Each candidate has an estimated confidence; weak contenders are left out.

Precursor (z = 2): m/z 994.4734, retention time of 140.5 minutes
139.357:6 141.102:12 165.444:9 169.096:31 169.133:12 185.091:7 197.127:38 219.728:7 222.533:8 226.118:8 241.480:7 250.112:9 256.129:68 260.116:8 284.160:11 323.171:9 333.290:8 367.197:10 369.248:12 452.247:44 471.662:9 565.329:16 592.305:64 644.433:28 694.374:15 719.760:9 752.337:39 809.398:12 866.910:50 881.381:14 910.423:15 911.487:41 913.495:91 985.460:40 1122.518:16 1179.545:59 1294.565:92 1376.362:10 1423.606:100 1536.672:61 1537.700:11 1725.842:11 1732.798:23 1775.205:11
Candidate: PASPVIEN(deam)GQLEC(cam)PQGYK (confidence 0.99)
PTMs: deamidation on N8 and carbamidomethylation on C13 | Precursor error: -1.7 ppm | Intensity explained: 74% | Protein match: Latent-transforming growth factor beta-binding protein 2 (LTBP2, Q14767) | Neutral mass: 1986.932 Da
What each peak is:
367.197	y3
592.305	y5
752.337	y6
881.381	y7
1122.518	y9
1179.545	y10
1294.565	y11
1423.606	y12
1536.672	y13
1732.798	y15
866.910	y15²⁺
910.423	y16²⁺
169.096	b2
256.129	b3
452.247	b5
565.329	b6
694.374	b7
809.398	b8
141.102	a2
985.460	precursor-H2O²⁺
169.133	int(PV-CO)
185.091	int(SP)
197.127	int(PV)
226.118	int(PQ)
284.160	int(SPV)

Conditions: This one is from Homo sapiens. The protein sample was treated with trypsin for digestion. Fragment ions were generated by HCD.